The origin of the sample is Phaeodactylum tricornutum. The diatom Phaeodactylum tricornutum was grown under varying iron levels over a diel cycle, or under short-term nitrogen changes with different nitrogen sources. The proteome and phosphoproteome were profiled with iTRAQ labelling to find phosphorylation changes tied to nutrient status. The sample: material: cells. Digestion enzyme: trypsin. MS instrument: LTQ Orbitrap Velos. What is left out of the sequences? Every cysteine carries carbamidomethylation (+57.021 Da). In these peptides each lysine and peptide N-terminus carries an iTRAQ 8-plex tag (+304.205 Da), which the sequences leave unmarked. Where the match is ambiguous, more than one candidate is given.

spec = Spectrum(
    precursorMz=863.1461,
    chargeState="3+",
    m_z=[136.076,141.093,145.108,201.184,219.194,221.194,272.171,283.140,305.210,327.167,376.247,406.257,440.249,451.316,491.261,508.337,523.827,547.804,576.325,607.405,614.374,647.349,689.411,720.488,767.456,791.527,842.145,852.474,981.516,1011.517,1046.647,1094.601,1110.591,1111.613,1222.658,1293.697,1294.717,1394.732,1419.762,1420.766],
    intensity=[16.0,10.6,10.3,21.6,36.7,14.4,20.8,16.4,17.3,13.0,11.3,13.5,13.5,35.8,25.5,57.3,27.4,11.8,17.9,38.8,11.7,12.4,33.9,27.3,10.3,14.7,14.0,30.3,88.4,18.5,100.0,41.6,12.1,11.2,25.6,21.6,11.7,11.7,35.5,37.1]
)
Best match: AAELYELQATM[Oxidation]PGTALVGK
Match confidence: confident, 99%
Modified residues: oxidation on M11
Backbone bonds with an ion: 15 of 18
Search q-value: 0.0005
Organism: Phaeodactylum tricornutum
Precursor neutral mass: 2586.416 Da
Order not fixed by the main ion series: A2-E3, P12-T14
Annotated peaks: 1046.647 y8, 981.516 b6, 508.337 y2, 1094.601 b7, 607.405 y3, 451.316 y1, 689.411 b4, 852.474 b5, 523.827 y8++, 720.488 y4, 1222.658 b8, 1293.697 b9, 576.325 b3, 305.210 whole tag, 136.076 immonium Y, 791.527 y5, 440.249 int(PGTAL), 327.167 int(PGTA), 1294.717 y10, 1394.732 b10, 376.247 b1